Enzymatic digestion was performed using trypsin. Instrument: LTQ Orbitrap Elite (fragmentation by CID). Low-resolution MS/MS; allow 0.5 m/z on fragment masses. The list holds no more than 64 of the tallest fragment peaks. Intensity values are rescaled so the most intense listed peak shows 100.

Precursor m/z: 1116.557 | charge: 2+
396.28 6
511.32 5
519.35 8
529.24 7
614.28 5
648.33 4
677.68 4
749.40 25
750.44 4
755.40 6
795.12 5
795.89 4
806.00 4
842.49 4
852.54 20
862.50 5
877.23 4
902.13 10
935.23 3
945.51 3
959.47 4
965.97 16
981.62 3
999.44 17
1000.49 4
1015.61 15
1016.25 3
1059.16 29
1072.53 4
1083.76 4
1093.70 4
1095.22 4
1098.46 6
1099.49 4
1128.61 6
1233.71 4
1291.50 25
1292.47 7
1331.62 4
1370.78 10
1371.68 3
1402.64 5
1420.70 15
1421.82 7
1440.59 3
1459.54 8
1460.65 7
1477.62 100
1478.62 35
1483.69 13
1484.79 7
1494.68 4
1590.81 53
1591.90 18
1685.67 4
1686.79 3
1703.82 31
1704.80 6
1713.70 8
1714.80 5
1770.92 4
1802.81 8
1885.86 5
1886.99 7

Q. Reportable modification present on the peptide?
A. No, nothing to report.

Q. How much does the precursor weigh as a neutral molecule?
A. The calculation (m/z − 1.00728) × 2 returns 2231.099 Da.

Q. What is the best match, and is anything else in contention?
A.
* DSVGAVILGEYEHITEGDTVK [secure, 99%]

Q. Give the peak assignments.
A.
519.35  y5
648.33  y6
749.40  y7
862.50  y8
999.44  y9
1128.61  y10
1291.50  y11
1420.70  y12
1477.62  y13
1590.81  y14
1703.82  y15
852.54  y15++
1802.81  y16
902.13  y16++
965.97  y18++
1015.61  y19++
1059.16  y20++
529.24  b6
755.40  b8
1233.71  b12
1370.78  b13
1483.69  b14
1713.70  b16
1770.92  b17
1885.86  b18
1402.64  y12-H2O
1459.54  y13-H2O
511.32  b6-H2O
614.28  a7
750.44  y7 isotope
1000.49  y9 isotope
1292.47  y11 isotope
1371.68  b13 isotope
1421.82  y12 isotope
1478.62  y13 isotope
1484.79  b14 isotope
1591.90  y14 isotope
1704.80  y15 isotope
1714.80  b16 isotope
1886.99  b18 isotope

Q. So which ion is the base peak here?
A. The ion observed at m/z 1477.62 is y13. It represents the last 13 residues (GEYEHITEGDTVK), charge 1+.

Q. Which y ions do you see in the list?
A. y5, y6, y7, y8, y9, y10, y11, y12, y13, y14, y15, y16, y18, y19 and y20.

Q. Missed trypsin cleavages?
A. None were missed.

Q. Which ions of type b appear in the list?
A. b6, b8, b12, b13, b14, b16, b17 and b18.